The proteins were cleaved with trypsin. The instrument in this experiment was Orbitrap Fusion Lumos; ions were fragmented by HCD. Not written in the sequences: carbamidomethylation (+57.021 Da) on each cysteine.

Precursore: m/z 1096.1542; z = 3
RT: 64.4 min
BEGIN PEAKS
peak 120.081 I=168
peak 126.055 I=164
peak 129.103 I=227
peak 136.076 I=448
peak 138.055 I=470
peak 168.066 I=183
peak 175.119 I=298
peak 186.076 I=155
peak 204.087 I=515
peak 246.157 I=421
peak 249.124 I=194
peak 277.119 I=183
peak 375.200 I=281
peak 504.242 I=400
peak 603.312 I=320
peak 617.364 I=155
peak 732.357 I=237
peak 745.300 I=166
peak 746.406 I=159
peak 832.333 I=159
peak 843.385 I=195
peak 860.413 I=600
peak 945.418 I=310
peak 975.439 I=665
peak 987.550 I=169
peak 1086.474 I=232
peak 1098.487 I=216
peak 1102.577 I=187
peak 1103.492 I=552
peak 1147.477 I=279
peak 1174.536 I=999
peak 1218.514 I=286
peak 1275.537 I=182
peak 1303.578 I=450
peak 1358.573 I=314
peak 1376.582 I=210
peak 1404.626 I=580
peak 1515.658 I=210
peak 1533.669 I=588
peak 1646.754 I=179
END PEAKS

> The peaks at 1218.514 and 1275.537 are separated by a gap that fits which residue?
The spacing of 57.023 matches glycine (G), whose residue mass is 57.021.

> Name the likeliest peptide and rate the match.
1. KQEEDDSLSDAGTYTIETEAQDQEVEEAR - 0.99

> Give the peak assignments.
1174.536: y10
975.439: y8
860.413: y7
1533.669: y13
1404.626: y12
1103.492: y9
1303.578: y11
136.076: immonium Y
246.157: y2
504.242: y4
603.312: y5
1358.573: b13-H2O
945.418: b8
175.119: y1
1218.514: b11
375.200: y3
1147.477: b10
732.357: y6
1086.474: y9-NH3
1376.582: b13
1515.658: y27^2+
843.385: y7-NH3
249.124: b4-H2O^2+
1275.537: b12
1646.754: y14
120.081: b2-H2O^2+
745.300: b6
832.333: b7

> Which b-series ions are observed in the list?
b6, b7, b8, b10, b11, b12 and b13.

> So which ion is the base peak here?
m/z 1174.536: y10, the last 10 residues (AQDQEVEEAR), charge 1+.